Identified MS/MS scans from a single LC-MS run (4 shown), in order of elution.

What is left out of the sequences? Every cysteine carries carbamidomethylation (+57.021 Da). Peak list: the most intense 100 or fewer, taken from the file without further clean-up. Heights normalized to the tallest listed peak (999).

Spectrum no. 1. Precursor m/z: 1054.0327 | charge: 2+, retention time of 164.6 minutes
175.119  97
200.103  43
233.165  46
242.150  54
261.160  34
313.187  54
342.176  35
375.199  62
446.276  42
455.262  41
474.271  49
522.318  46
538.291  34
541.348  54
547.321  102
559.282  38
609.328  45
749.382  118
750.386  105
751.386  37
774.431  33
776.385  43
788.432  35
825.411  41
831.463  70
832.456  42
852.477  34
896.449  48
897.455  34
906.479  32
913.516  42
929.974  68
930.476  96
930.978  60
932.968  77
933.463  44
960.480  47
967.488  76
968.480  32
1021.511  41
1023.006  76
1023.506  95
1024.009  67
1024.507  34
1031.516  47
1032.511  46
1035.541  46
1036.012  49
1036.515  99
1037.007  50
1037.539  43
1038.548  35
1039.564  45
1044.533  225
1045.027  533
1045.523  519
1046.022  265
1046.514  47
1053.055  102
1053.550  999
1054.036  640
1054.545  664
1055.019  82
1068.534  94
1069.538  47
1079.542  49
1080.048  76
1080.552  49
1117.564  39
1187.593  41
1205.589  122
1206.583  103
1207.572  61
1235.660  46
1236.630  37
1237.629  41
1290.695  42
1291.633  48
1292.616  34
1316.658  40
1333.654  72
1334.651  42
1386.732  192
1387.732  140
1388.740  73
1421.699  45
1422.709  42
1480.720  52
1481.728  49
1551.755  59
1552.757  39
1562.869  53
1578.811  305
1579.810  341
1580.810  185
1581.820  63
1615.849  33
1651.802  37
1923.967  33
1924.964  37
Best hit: QLALEAFQHTAAYDTAISR picked at isotope +1 (prob. 99%)
PTMs: none | Matched intensity: 32%
Ions assigned: 175.119 is y1, 242.150 is b2, 313.187 is b3, 446.276 is y4, 538.291 is b5-17, 547.321 is y5, 609.328 is b6-17, 776.385 is y14(2+), 825.411 is y7, 896.449 is y8, 897.455 is y8 iso1, 932.968 is y17(2+), 933.463 is y17(2+) iso1, 967.488 is y9, 1021.511 is b9-17, 1044.533 is prec-18(2+), 1045.027 is prec-17(2+), 1045.523 is prec-17(2+) iso1, 1046.022 is prec-17(2+) iso2, 1046.514 is prec-17(2+) iso3, 1068.534 is y10, 1069.538 is y10 iso1, 1187.593 is y11-18, 1205.589 is y11, 1206.583 is y11 iso1, 1333.654 is y12, 1334.651 is y12 iso1, 1480.720 is y13, 1481.728 is y13 iso1, 1551.755 is y14, 1552.757 is y14 iso1

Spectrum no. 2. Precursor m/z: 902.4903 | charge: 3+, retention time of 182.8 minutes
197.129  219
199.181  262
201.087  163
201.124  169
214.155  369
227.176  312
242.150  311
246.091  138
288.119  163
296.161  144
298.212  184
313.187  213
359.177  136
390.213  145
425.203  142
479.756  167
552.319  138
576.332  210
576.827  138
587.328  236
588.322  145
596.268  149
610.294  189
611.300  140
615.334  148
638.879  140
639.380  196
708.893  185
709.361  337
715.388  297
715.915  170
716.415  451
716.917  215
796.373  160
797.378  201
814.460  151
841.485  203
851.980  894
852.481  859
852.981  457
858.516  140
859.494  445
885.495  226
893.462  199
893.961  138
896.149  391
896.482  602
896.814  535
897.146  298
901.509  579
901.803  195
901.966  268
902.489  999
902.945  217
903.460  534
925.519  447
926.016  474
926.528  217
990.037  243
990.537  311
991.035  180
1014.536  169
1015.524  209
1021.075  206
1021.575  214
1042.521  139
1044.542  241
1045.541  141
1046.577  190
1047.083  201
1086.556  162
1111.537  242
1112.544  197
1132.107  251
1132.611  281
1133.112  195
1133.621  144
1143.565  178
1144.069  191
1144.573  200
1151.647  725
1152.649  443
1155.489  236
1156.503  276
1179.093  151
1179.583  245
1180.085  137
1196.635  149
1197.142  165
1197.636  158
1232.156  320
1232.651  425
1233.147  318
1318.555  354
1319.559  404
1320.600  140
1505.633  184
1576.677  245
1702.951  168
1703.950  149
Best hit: QLAEGNLEFPGLANVPTHLELDKAK picked at isotope +1 (prob. 90%)
PTMs: none | Matched intensity: 45%
Ions assigned: 201.124 is y2-17, 214.155 is a2, 242.150 is b2, 296.161 is b3-17, 313.187 is b3, 425.203 is b4-17, 552.319 is internal PGLANV, 576.332 is y10(2+), 596.268 is b6-17, 851.980 is y16(2+), 852.481 is y16(2+) iso1, 852.981 is y16(2+) iso2, 896.149 is prec-18(3+), 896.482 is prec-18(3+) iso1, 896.814 is prec-18(3+) iso2, 897.146 is prec-18(3+) iso3, 925.519 is y17(2+), 926.016 is y17(2+) iso1, 990.037 is y18(2+), 990.537 is y18(2+) iso1, 991.035 is y18(2+) iso2, 1046.577 is y19(2+), 1047.083 is y19(2+) iso1, 1132.107 is y21(2+), 1132.611 is y21(2+) iso1, 1133.112 is y21(2+) iso2, 1133.621 is y21(2+) iso3, 1151.647 is y10, 1152.649 is y10 iso1, 1196.635 is y22(2+), 1197.142 is y22(2+) iso1, 1197.636 is y22(2+) iso2, 1232.156 is y23(2+), 1232.651 is y23(2+) iso1, 1233.147 is y23(2+) iso2, 1702.951 is y16, 1703.950 is y16 iso1

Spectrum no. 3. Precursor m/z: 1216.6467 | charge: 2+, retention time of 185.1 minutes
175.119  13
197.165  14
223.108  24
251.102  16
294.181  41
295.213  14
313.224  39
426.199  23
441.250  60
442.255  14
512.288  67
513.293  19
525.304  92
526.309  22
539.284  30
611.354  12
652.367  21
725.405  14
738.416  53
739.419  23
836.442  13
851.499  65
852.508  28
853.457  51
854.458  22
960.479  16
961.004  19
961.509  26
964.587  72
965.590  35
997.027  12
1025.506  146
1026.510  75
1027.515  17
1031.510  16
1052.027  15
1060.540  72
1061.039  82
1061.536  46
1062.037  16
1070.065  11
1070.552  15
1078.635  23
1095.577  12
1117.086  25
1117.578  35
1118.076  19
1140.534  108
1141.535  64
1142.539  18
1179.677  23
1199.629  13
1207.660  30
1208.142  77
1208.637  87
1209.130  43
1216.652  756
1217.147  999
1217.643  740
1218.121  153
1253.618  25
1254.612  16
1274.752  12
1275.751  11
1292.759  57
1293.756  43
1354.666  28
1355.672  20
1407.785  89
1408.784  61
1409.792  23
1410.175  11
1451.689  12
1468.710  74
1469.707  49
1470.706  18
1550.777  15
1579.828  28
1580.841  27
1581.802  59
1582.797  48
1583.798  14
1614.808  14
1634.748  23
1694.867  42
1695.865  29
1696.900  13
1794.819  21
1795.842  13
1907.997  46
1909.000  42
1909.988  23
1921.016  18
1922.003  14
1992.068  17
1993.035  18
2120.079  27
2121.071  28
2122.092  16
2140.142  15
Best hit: KALPDGGVIINTLN(deam)GDQNVAFFK (prob. 99%)
PTMs: deamidation on N14 | Matched intensity: 92%
Ions assigned: 294.181 is y2, 295.213 is b3-18, 313.224 is b3, 426.199 is internal PDGGV, 441.250 is y3, 442.255 is y3 iso1, 512.288 is y4, 513.293 is y4 iso1, 525.304 is b5, 526.309 is b5 iso1, 539.284 is internal PDGGVI, 611.354 is y5, 725.405 is y6, 738.416 is b8, 739.419 is b8 iso1, 836.442 is y7-17, 851.499 is b9, 852.508 is b9 iso1, 853.457 is y7, 854.458 is y7 iso1, 961.004 is b19(2+), 961.509 is b19(2+) iso1, 964.587 is b10, 965.590 is b10 iso1, 1025.506 is y9, 1026.510 is y9 iso1, 1027.515 is y9 iso2, 1052.027 is y20-17(2+), 1060.540 is y20(2+), 1061.039 is y20(2+) iso1, 1061.536 is y20(2+) iso2, 1062.037 is y20(2+) iso3, 1070.065 is b21(2+), 1078.635 is b11, 1117.086 is y21(2+), 1117.578 is y21(2+) iso1, 1118.076 is y21(2+) iso2, 1140.534 is y10, 1141.535 is y10 iso1, 1142.539 is y10 iso2, 1179.677 is b12, 1208.142 is prec-17(2+), 1208.637 is prec-17(2+) iso1, 1209.130 is prec-17(2+) iso2, 1216.652 is prec(2+), 1217.147 is prec(2+) iso1, 1217.643 is prec(2+) iso2, 1253.618 is y11, 1254.612 is y11 iso1, 1274.752 is b13-18, 1275.751 is b13-18 iso1, 1292.759 is b13, 1293.756 is b13 iso1, 1354.666 is y12, 1355.672 is y12 iso1, 1407.785 is b14, 1408.784 is b14 iso1, 1409.792 is b14 iso2, 1451.689 is y13-17, 1468.710 is y13, 1469.707 is y13 iso1, 1470.706 is y13 iso2, 1579.828 is b16, 1580.841 is b16 iso1, 1581.802 is y14, 1582.797 is y14 iso1, 1583.798 is y14 iso2, 1694.867 is y15, 1695.865 is y15 iso1, 1907.997 is y18, 1909.000 is y18 iso1, 1909.988 is y18 iso2, 1921.016 is b19, 1922.003 is b19 iso1, 1992.068 is b20, 2120.079 is y20, 2121.071 is y20 iso1, 2122.092 is y20 iso2

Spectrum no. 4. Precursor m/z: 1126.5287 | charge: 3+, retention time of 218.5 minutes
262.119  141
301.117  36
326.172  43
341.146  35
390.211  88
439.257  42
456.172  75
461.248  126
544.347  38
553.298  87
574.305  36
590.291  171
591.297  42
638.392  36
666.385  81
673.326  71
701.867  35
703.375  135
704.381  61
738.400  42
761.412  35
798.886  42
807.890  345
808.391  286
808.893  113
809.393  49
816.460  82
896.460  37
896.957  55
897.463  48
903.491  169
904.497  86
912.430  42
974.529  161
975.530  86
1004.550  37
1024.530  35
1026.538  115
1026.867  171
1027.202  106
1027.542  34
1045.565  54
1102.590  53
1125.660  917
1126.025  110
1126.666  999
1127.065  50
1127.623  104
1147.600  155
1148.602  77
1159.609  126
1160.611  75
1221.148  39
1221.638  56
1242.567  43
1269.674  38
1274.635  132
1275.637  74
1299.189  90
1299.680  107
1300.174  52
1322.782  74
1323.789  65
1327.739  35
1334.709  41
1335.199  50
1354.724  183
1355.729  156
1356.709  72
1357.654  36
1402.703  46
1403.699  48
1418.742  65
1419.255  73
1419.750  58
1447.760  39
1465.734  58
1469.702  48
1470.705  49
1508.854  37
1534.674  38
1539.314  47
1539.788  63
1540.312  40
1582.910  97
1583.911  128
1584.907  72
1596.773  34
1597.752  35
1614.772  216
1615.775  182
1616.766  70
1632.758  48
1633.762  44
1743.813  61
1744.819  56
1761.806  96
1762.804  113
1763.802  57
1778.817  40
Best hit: GGIPDIISDGVN(deam)GCLYEPDGADGGAASLIEASQR picked at isotope +2 (prob. 90%)
PTMs: deamidation on N12 | Matched intensity: 44%
Ions assigned: 301.117 is internal GADG, 326.172 is internal IPD, 341.146 is internal PDGA, 390.211 is y3, 439.257 is internal IPDI, 456.172 is internal PDGAD, 461.248 is y4, 553.298 is b6, 590.291 is y5, 591.297 is y5 iso1, 638.392 is a7, 666.385 is b7, 703.375 is y6, 704.381 is y6 iso1, 798.886 is y17-18(2+), 807.890 is y17(2+), 808.391 is y17(2+) iso1, 808.893 is y17(2+) iso2, 809.393 is y17(2+) iso3, 816.460 is y7, 903.491 is y8, 904.497 is y8 iso1, 974.529 is y9, 975.530 is y9 iso1, 1024.530 is b11, 1045.565 is y10, 1102.590 is y11, 1159.609 is y12, 1160.611 is y12 iso1, 1274.635 is y13, 1275.637 is y13 iso1, 1402.703 is y15, 1403.699 is y15 iso1, 1469.702 is b15, 1470.705 is b15 iso1, 1596.773 is y17-18, 1597.752 is y17-17, 1614.772 is y17, 1615.775 is y17 iso1, 1616.766 is y17 iso2, 1632.758 is b16, 1633.762 is b16 iso1, 1743.813 is y18, 1744.819 is y18 iso1, 1761.806 is b17, 1762.804 is b17 iso1, 1763.802 is b17 iso2

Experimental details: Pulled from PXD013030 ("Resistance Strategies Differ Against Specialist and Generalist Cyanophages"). Sample details: organism: Synechococcus; treatment: cyanophage infection. Enzymatic digestion was performed using trypsin. The spectra come from Q Exactive, and fragmentation was by HCD.